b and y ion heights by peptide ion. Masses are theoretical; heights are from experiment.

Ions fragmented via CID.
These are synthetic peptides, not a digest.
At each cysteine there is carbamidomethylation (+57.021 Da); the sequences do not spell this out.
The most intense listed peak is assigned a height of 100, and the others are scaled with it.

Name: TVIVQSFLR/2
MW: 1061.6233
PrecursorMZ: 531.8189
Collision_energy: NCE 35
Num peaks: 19
175.119 6 y1+
201.123 39 b2+
288.203 11 y2+
314.207 30 b3+
325.685 2 y5++
375.219 2 y6++
413.276 19 b4+
431.761 46 y7++
435.271 9 y3+
481.295 3 y8++
522.303 58 y4+
541.334 4 b5+
628.366 4 b6+
650.362 45 y5+
749.430 52 y6+
775.435 3 b7+
862.515 100 y7+
888.519 4 b8+
961.583 1 y8+

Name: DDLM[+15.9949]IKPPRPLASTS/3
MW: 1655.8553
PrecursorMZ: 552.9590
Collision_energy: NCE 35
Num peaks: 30
207.098 2 y2+
231.061 1 b2+
294.130 1 y3+
344.145 1 b3+
365.167 1 y4+
366.206 1 y7++
414.732 1 y8++
415.210 1 b7++
463.259 2 y9++
463.736 1 b8++
478.251 2 y5+
491.181 3 b4+
527.306 4 y10++
575.304 1 y6+
583.848 3 y11++
590.313 1 b10++
604.265 2 b5+
646.855 1 b11++
657.366 4 y12++
682.374 10 b12++
713.908 3 y13++
725.890 22 b13++
731.405 1 y7+
732.360 2 b6+
771.421 1 y14++
776.414 100 b14++
828.457 1 y8+
829.412 1 b7+
925.510 1 y9+
926.465 1 b8+

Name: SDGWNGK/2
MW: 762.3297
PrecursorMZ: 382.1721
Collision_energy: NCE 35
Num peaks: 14
147.113 2 y1+
203.066 42 b2+
204.134 10 y2+
252.632 1 y4++
260.088 3 b3+
281.143 1 y5++
318.177 12 y3+
338.656 1 y6++
446.167 3 b4+
504.257 7 y4+
560.210 2 b5+
561.278 100 y5+
617.231 1 b6+
676.305 4 y6+

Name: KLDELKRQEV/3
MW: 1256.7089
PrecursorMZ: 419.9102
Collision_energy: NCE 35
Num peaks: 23
242.186 1 b2+
243.632 1 b4++
247.129 1 y2+
266.148 1 y4++
330.195 3 y5++
357.213 4 b3+
364.221 1 b6++
375.187 9 y3+
386.737 100 y6++
442.272 9 b7++
451.259 12 y7++
486.256 9 b4+
506.301 3 b8++
508.772 18 y8++
531.289 3 y4+
565.314 51 y9++
570.822 3 b9++
599.340 1 b5+
659.383 2 y5+
727.435 1 b6+
772.468 1 y6+
883.536 1 b7+
901.510 1 y7+

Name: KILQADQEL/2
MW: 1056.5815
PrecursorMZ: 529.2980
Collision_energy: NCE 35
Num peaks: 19
242.168 9 b4++
242.186 9 b2+
261.145 12 y2+
277.687 1 b5++
335.200 1 b6++
355.270 62 b3+
389.203 14 y3+
399.229 8 b7++
463.751 100 b8++
483.329 57 b4+
504.230 34 y4+
554.366 57 b5+
575.267 48 y5+
669.393 40 b6+
703.326 73 y6+
797.452 61 b7+
816.410 21 y7+
926.494 100 b8+
929.494 2 y8+

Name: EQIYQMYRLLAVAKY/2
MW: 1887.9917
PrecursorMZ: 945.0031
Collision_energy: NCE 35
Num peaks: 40
310.176 12 y2+
371.193 3 b3+
381.213 28 y3+
389.247 1 y7++
467.298 1 y8++
480.282 11 y4+
534.256 2 b4+
548.829 4 y9++
551.319 18 y5+
556.763 6 b8++
613.305 11 b9++
614.350 11 y10++
662.314 5 b5+
664.403 6 y6+
669.847 7 b10++
678.379 3 y11++
705.366 20 b11++
754.900 7 b12++
759.911 5 y12++
777.487 6 y7+
790.419 6 b13++
793.355 3 b6+
816.453 10 y13++
854.466 5 b14++
880.482 16 y14++
933.588 4 y8+
956.418 2 b7+
1096.651 15 y9+
1112.519 13 b8+
1225.603 15 b9+
1227.692 16 y10+
1338.688 61 b10+
1355.750 8 y11+
1409.725 40 b11+
1508.793 100 b12+
1518.814 8 y12+
1579.830 57 b13+
1631.898 2 y13+
1707.925 1 b14+
1759.956 1 y14+

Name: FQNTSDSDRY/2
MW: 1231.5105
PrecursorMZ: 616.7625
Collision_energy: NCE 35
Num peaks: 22
182.081 1 y1+
276.134 45 b2+
328.138 1 y5++
338.182 7 y2+
390.177 8 b3+
422.178 1 y7++
453.209 4 y3+
479.199 1 y8++
491.225 8 b4+
526.226 16 b9++
540.241 17 y4+
543.228 9 y9++
578.257 3 b5+
655.268 19 y5+
693.284 6 b6+
742.300 38 y6+
780.316 1 b7+
843.348 28 y7+
895.343 3 b8+
957.391 100 y8+
1051.444 1 b9+
1085.449 1 y9+

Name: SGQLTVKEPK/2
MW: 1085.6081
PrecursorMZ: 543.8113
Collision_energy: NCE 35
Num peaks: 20
244.166 58 y2+
273.119 17 b3+
351.213 1 y6++
373.208 7 y3+
386.203 8 b4+
407.755 2 y7++
422.232 1 b8++
471.785 11 y8++
487.251 6 b5+
500.295 10 y9++
501.303 18 y4+
586.320 8 b6+
600.372 20 y5+
701.419 53 y6+
714.414 5 b7+
814.503 33 y7+
843.457 100 b8+
940.510 2 b9+
942.562 1 y8+
999.583 1 y9+

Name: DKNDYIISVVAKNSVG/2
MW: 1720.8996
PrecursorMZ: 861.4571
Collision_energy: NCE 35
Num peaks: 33
244.129 2 b2+
262.140 1 y3+
358.172 5 b3+
376.183 2 y4+
387.229 2 y8++
473.199 12 b4+
475.235 2 b8++
487.287 3 y10++
504.278 20 y5+
574.303 5 b10++
575.315 29 y6+
625.361 2 y12++
636.262 12 b5+
674.383 40 y7+
682.875 5 y13++
739.896 5 y14++
749.346 31 b6+
773.452 16 y8+
774.407 27 b14++
803.944 37 y15++
823.941 100 b15++
949.463 10 b8+
973.568 30 y10+
1048.531 27 b9+
1086.652 17 y11+
1147.599 23 b10+
1218.636 16 b11+
1249.715 15 y12+
1346.731 8 b12+
1364.742 3 y13+
1460.774 2 b13+
1478.785 8 y14+
1646.875 1 b15+

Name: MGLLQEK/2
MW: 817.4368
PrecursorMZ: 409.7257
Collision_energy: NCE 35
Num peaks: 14
147.113 2 y1+
189.069 18 b2+
259.153 1 y4++
276.155 5 y2+
302.153 26 b3+
315.695 5 y5++
344.205 1 y6++
404.214 6 y3+
415.237 2 b4+
517.298 42 y4+
543.296 3 b5+
630.382 31 y5+
672.339 3 b6+
687.404 100 y6+